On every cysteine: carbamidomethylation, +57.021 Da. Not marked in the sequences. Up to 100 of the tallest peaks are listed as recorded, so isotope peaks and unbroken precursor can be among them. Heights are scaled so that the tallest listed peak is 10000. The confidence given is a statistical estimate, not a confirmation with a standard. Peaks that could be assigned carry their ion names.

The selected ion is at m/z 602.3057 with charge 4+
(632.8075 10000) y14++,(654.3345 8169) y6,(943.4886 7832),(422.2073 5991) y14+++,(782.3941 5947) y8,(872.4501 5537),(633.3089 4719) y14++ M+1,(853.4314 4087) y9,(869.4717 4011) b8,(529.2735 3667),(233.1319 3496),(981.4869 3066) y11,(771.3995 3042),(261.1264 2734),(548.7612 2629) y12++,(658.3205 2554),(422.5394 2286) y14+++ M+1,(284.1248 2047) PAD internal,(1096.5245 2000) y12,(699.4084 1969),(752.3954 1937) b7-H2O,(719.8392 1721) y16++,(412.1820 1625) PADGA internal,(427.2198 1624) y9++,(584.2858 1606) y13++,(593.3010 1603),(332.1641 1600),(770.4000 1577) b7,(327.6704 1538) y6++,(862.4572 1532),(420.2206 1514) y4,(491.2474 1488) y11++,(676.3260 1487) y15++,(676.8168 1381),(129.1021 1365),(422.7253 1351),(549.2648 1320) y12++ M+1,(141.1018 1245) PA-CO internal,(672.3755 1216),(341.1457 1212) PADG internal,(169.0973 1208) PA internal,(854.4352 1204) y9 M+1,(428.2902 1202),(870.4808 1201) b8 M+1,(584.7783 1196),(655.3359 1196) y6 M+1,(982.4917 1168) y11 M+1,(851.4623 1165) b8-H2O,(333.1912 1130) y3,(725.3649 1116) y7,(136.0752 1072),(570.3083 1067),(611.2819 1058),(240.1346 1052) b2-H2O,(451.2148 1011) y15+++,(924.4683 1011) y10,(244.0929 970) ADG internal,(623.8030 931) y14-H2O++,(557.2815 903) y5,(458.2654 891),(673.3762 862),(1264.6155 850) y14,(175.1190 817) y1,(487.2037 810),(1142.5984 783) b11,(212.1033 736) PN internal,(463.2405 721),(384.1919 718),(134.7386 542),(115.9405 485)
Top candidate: EKLPNSTVVSSPADGAAGAPHSGTR [very strong]
Calculated mass: 2405.1935 Da; Precursor error: +0.1 ppm; Matched intensity: 64%; Bonds covered: 17 of 24; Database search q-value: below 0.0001; From protein: Helicase associated domain (Ha2) protein (TGME49_318440, A0A125YMN8); Residues: 1308-1332; Organism: Toxoplasma gondii

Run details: This sample is of Toxoplasma gondii ME49 origin. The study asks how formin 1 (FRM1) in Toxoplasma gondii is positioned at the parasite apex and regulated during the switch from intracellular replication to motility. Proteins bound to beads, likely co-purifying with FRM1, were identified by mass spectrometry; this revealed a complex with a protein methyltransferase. The sample: strain: ME49; extract: in-gel tryptic digest. Proteins were digested with trypsin. Spectra from Orbitrap Eclipse.